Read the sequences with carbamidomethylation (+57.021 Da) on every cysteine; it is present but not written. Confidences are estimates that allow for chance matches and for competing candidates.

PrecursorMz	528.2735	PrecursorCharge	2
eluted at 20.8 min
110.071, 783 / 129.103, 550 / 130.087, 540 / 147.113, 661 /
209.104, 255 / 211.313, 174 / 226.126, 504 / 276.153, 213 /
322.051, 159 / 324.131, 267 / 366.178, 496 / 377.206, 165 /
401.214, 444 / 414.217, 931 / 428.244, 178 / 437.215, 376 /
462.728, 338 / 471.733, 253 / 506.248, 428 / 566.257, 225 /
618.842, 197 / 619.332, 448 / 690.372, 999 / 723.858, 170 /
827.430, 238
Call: IDHAIETEK
Confidence in the match: 99%
Precursor error: +2.8 ppm | Explained intensity: 79% | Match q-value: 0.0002 | Protein match: Spectrin beta chain, erythrocytic (SPTB, P11277) | Protein's organism: Homo sapiens | Specificity: one end was not made by the enzyme
Matched peaks:
imm H: 110.071
y1-H2O: 129.103
y1-NH3: 130.087
y1: 147.113
int. HA: 209.104
y2: 276.153
int. DHA: 324.131
b3: 366.178
y3: 377.206
y7 2+: 414.217
b4: 437.215
y8-H2O 2+: 462.728
y8 2+: 471.733
y4: 506.248
y5: 619.332
y6: 690.372
y7: 827.430

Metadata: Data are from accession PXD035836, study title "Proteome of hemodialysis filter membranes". Sample source (organism): Homo sapiens. Recorded for this sample: material: hemodialysis membrane eluate; clinical group: end stage renal disease; treatment: hemodialysis; extract: chaotropic buffer elution; time: day 5; method: Orbitrap Exploris 480 with FAIMS. Digestion of the proteins employed trypsin. Fragmentation used: HCD.